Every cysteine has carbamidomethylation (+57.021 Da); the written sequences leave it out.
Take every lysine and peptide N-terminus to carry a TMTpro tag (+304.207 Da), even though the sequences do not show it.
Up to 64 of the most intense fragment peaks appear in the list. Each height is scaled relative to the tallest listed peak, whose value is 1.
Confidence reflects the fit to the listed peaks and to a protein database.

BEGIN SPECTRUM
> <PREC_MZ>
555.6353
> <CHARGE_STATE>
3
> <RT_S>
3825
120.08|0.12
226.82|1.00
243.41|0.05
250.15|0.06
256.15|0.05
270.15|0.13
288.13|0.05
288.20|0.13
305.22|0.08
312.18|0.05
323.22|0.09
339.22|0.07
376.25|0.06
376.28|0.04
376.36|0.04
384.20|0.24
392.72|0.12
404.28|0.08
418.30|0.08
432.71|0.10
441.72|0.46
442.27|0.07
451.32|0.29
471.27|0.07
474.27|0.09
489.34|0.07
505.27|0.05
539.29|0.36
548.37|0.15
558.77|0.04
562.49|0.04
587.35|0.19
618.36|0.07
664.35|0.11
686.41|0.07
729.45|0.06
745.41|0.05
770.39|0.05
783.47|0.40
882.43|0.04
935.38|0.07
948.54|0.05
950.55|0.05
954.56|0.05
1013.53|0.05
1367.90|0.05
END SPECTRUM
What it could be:
  D(-h2o)HLDDPVIGELR [0.85]
  another sequence or form [0.15]
Mods: dehydration on D1; Theoretical neutral mass: 1663.8854 Da; Intensity explained: 41%; Backbone bonds with an ion: 8 of 11; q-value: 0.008; Measured neutral mass: 1663.884 Da; Stretches of unproven order: D1-H2, G9-E10, L11-R12
Peak assignments:
mz,ion
270.15,b2++
288.20,y2
305.22,cleaved tag
384.20,b4++
432.71,b5-H2O++
441.72,b5++
474.27,y4
539.29,b2
587.35,y5
686.41,y6
783.47,y7
882.43,b5
1013.53,y9

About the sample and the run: The sample was digested using trypsin. Note that the instrument was Orbitrap Fusion Lumos.